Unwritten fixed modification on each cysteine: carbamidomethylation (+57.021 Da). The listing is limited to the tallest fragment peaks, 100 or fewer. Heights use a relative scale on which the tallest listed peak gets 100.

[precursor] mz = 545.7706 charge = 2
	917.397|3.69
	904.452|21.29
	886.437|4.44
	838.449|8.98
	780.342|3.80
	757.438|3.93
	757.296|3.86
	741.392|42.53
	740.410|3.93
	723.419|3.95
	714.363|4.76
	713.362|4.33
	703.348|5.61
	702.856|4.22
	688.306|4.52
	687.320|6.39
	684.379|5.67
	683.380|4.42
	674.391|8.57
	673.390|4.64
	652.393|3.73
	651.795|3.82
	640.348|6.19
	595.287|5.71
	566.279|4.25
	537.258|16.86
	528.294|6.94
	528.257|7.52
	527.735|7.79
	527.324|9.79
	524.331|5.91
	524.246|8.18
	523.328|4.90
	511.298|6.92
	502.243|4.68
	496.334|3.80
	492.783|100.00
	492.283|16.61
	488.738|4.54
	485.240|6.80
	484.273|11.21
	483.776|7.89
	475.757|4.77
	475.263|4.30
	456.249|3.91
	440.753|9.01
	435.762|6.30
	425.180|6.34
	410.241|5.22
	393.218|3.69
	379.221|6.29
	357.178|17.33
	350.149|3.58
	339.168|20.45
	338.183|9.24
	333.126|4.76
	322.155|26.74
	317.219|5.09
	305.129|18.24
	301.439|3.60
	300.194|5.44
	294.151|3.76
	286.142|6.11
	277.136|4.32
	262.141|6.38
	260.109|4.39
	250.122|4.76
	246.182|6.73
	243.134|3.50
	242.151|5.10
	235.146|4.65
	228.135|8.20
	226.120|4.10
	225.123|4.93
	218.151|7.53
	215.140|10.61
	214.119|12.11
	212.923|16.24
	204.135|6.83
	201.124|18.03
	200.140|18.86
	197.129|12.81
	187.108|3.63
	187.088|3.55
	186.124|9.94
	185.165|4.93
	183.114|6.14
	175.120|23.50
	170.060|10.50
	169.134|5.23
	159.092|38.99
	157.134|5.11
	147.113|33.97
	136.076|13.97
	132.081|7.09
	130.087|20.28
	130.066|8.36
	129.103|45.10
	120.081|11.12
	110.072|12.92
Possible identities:
1. WYTEGHVAK [firm]
Formula: C51H71N13O14 | Precursor mass error: +2.1 ppm | Matched intensity: 35% | Bonds covered: 7 of 8 | Precursor neutral mass: 1089.527 Da
Annotated peaks: 147.113 is y_1 +K, 218.151 is y_2 +A, 317.219 is y_3 +V, 511.298 is y_5 +GH, 640.348 is y_6 +E, 741.392 is y_7 +T, 904.452 is y_8 +Y, 350.149 is b_2 +WY, 129.103 is y_1-18, 130.087 is y_1-17, 200.140 is y_2-18, 201.124 is y_2-17, 300.194 is y_3-17, 886.437 is y_8-18, 322.155 is a_2, 537.258 is p-17^2, 425.180 is internal TEGH, 110.072 is Imm-H, 136.076 is Imm-Y, 159.092 is Imm-W

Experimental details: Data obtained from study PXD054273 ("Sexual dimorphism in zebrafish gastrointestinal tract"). Species sampled: Danio rerio. GI tract homogenized in 1% SDS with sonication; proteins run ~2 cm into 12% SDS-PAGE, in-gel reduction, alkylation and trypsin digestion; peptides extracted with formic acid/acetonitrile; label-free LC-MS/MS on Q Exactive HF. The sample: material: gastrointestinal tract. The enzyme used for digestion was trypsin. Acquisition: HCD on Q Exactive HF.